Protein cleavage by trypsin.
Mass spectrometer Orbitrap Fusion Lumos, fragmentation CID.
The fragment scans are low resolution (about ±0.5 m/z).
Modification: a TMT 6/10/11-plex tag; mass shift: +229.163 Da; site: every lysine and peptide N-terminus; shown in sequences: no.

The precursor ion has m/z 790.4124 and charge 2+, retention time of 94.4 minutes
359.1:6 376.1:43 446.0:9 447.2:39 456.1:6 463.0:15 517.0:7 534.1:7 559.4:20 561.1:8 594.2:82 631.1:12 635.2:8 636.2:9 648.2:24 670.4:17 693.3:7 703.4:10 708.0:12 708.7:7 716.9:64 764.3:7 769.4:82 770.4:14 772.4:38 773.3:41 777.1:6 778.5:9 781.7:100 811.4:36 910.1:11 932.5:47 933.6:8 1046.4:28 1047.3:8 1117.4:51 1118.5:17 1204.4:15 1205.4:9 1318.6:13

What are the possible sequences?
IIDVVYNASNNE
ID confidence: 99%

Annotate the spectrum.
  359.1 y3-NH3
  376.1 y3
  446.0 y4-NH3
  456.1 b2
  463.0 y4
  517.0 y5-NH3
  534.1 y5
  631.1 y6-NH3
  648.2 y6
  670.4 b4
  769.4 b5
  770.4 b5 iso1
  781.7 precursor-H2O++
  811.4 y7
  910.1 y8
  932.5 b6
  933.6 b6 iso1
  1046.4 b7
  1047.3 b7 iso1
  1117.4 b8
  1118.5 b8 iso1
  1204.4 b9
  1205.4 b9 iso1
  1318.6 b10

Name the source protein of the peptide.
Small ribosomal subunit protein eS8 (RPS8, P62241), residues 78 to 89.

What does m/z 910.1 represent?
m/z 910.1, ion y8, the last 8 residues (VYNASNNE), charge 1+.